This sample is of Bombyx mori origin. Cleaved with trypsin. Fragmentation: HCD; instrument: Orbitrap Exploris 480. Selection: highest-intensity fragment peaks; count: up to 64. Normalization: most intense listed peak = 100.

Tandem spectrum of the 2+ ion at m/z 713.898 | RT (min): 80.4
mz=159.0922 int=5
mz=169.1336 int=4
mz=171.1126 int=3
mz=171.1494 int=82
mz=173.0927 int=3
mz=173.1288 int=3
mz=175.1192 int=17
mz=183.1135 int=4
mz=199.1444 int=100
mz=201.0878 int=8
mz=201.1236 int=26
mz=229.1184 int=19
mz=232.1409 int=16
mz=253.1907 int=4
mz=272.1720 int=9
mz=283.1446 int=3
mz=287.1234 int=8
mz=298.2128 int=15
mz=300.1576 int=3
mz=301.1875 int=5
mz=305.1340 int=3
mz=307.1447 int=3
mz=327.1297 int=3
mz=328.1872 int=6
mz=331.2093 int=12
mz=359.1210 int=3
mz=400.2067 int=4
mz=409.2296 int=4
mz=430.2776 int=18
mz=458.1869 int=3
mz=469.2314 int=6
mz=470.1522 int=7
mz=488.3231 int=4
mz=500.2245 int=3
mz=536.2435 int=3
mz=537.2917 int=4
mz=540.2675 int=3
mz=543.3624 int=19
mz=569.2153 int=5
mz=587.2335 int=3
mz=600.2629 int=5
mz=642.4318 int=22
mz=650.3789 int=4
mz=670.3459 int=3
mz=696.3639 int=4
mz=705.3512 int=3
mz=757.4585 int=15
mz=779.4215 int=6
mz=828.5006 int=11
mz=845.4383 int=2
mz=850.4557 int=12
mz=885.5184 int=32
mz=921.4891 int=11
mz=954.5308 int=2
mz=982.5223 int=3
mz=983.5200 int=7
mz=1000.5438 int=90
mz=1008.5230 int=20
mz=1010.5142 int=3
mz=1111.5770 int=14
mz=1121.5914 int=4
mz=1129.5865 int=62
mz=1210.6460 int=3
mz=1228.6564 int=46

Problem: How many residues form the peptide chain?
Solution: Its length is 14 residues.

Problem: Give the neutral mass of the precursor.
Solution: First m/z − 1.00728, then × 2: 1425.781 Da.

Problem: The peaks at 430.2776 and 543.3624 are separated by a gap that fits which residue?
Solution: Gap: 113.0848 | Match: leucine or isoleucine (L/I) | Residue mass: 113.0841

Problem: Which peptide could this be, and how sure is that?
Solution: VVVEN[Deamidated]GADVIVVGR
Confidence in the match: secure, 99%
Runners-up: none

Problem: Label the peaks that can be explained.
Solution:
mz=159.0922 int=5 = n/a
mz=169.1336 int=4 = n/a
mz=171.1126 int=3 = n/a
mz=171.1494 int=82 = a2
mz=173.0927 int=3 = n/a
mz=173.1288 int=3 = n/a
mz=175.1192 int=17 = y1
mz=183.1135 int=4 = n/a
mz=199.1444 int=100 = b2
mz=201.0878 int=8 = n/a
mz=201.1236 int=26 = internal VE-CO
mz=229.1184 int=19 = internal VE
mz=232.1409 int=16 = y2
mz=253.1907 int=4 = n/a
mz=272.1720 int=9 = n/a
mz=283.1446 int=3 = n/a
mz=287.1234 int=8 = n/a
mz=298.2128 int=15 = b3
mz=300.1576 int=3 = n/a
mz=301.1875 int=5 = n/a
mz=305.1340 int=3 = n/a
mz=307.1447 int=3 = n/a
mz=327.1297 int=3 = n/a
mz=328.1872 int=6 = internal VVE
mz=331.2093 int=12 = y3
mz=359.1210 int=3 = internal N[Deamidated]GAD
mz=400.2067 int=4 = n/a
mz=409.2296 int=4 = n/a
mz=430.2776 int=18 = y4
mz=458.1869 int=3 = n/a
mz=469.2314 int=6 = n/a
mz=470.1522 int=7 = n/a
mz=488.3231 int=4 = n/a
mz=500.2245 int=3 = n/a
mz=536.2435 int=3 = n/a
mz=537.2917 int=4 = n/a
mz=540.2675 int=3 = n/a
mz=543.3624 int=19 = y5
mz=569.2153 int=5 = n/a
mz=587.2335 int=3 = n/a
mz=600.2629 int=5 = n/a
mz=642.4318 int=22 = y6
mz=650.3789 int=4 = n/a
mz=670.3459 int=3 = b7
mz=696.3639 int=4 = n/a
mz=705.3512 int=3 = n/a
mz=757.4585 int=15 = y7
mz=779.4215 int=6 = n/a
mz=828.5006 int=11 = y8
mz=845.4383 int=2 = n/a
mz=850.4557 int=12 = n/a
mz=885.5184 int=32 = y9
mz=921.4891 int=11 = n/a
mz=954.5308 int=2 = n/a
mz=982.5223 int=3 = n/a
mz=983.5200 int=7 = y10-NH3
mz=1000.5438 int=90 = y10
mz=1008.5230 int=20 = n/a
mz=1010.5142 int=3 = n/a
mz=1111.5770 int=14 = y11-H2O
mz=1121.5914 int=4 = n/a
mz=1129.5865 int=62 = y11
mz=1210.6460 int=3 = y12-H2O
mz=1228.6564 int=46 = y12

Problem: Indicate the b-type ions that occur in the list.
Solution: b2, b3 and b7.